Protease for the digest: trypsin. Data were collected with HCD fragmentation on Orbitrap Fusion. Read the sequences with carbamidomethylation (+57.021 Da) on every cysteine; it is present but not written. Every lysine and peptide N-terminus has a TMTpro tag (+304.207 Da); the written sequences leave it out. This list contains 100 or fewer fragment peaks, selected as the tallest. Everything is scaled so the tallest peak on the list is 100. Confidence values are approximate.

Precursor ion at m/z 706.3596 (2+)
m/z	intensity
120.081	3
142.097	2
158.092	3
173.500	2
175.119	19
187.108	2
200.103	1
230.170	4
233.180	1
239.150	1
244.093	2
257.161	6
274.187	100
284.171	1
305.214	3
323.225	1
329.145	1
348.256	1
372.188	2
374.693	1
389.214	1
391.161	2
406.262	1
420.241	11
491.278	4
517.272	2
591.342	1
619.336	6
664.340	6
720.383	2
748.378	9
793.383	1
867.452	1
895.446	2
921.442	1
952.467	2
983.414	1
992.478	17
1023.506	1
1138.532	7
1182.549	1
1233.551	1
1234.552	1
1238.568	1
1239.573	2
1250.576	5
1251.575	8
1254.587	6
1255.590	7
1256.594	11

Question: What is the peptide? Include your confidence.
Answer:
- DAQEFGADVR (99%)

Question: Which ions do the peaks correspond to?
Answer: 175.119 (y1) | 274.187 (y2) | 389.214 (y3) | 517.272 (y5) | 664.340 (y6) | 793.383 (y7) | 921.442 (y8) | 992.478 (y9) | 420.241 (b1) | 491.278 (b2) | 619.336 (b3) | 748.378 (b4) | 895.446 (b5) | 952.467 (b6) | 1023.506 (b7) | 1138.532 (b8) | 158.092 (y1-NH3) | 257.161 (y2-NH3) | 372.188 (y3-NH3) | 591.342 (a3) | 720.383 (a4) | 867.452 (a5) | 200.103 (internal AQ) | 244.093 (internal GAD) | 329.145 (internal AQE) | 391.161 (internal FGAD) | 120.081 (imm F) | 305.214 (tag ion)

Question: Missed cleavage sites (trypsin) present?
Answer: Zero missed sites.

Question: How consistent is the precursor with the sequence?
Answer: The m/z should be 706.3605 in theory, so the error is -1.2 ppm.

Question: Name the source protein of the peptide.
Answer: Bromodomain containing 4 (Brd4, D3ZGX8), residues 664 to 673.

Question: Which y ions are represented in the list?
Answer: y1, y2, y3, y5, y6, y7, y8 and y9.